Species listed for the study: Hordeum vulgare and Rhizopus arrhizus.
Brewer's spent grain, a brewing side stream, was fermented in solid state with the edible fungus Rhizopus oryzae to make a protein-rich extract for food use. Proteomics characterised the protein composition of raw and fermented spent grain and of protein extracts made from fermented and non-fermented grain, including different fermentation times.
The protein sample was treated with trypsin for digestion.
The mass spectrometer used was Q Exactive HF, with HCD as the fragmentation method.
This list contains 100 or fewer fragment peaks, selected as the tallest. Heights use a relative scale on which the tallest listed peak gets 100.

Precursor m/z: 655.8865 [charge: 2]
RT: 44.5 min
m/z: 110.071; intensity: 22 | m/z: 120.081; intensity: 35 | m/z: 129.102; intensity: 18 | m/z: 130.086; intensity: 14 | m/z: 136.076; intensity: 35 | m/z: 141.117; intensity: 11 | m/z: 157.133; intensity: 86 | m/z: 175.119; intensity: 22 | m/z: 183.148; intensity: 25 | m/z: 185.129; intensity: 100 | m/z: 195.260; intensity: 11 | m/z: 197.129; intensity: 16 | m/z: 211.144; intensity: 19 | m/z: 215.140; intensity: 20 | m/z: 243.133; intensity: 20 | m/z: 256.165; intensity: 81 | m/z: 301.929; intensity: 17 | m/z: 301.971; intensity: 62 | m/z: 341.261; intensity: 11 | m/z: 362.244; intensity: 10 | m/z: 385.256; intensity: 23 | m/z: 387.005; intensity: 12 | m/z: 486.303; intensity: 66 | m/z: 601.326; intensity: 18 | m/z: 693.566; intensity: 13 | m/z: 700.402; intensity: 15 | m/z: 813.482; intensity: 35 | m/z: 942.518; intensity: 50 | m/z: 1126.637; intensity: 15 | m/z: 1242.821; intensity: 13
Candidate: ALAIELVDTPIR
Confidence: confident
Mods: none; Monoisotopic mass: 1309.7606 Da; Bonds covered: 9 of 11; Neutral mass: 1309.758 Da
Marked peaks: 157.133 a2; 175.119 y1; 183.148 int. PI-CO; 185.129 b2; 211.144 int. PI; 215.140 int. IE-CO; 243.133 int. IE; 256.165 b3; 385.256 y3; 486.303 y4; 601.326 y5; 700.402 y6; 813.482 y7; 942.518 y8; 1126.637 y10